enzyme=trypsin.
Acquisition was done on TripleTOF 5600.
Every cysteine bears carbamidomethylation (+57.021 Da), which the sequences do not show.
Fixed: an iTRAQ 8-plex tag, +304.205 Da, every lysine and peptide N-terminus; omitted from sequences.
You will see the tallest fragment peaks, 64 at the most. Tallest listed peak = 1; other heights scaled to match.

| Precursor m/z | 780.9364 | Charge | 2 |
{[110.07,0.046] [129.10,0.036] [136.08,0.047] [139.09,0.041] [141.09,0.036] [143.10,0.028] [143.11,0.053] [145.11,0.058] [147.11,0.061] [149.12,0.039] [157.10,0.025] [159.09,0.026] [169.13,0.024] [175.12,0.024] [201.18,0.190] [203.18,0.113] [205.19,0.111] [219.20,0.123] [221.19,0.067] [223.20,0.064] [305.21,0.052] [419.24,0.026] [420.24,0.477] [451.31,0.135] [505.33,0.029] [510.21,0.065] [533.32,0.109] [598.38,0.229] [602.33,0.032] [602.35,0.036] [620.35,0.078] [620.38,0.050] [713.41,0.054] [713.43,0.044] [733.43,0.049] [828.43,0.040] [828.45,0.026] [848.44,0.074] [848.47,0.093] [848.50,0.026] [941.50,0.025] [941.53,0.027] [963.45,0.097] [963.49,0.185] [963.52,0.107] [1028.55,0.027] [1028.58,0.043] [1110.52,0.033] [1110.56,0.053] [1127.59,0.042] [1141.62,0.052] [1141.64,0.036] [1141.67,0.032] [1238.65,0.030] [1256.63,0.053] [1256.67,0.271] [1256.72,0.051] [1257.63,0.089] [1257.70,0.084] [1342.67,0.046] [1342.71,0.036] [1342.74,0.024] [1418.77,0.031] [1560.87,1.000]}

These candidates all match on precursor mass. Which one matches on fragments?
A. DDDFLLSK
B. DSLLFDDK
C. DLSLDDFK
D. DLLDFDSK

C, namely DLSLDDFK. Number of matched b and y ions: 4 for A, 8 for B, 14 for C and 6 for D.

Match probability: 0.99
Fragment assignments: 305.21 (whole tag), 420.24 (b1), 451.31 (y1), 505.33 (a2), 533.32 (b2), 598.38 (y2), 602.35 (b3-H2O), 620.35 (b3), 713.41 (y3), 733.43 (b4), 828.45 (y4), 848.47 (b5), 941.53 (y5), 963.49 (b6), 1028.55 (y6), 1110.56 (b7), 1141.64 (y7), 1560.87 (precursor)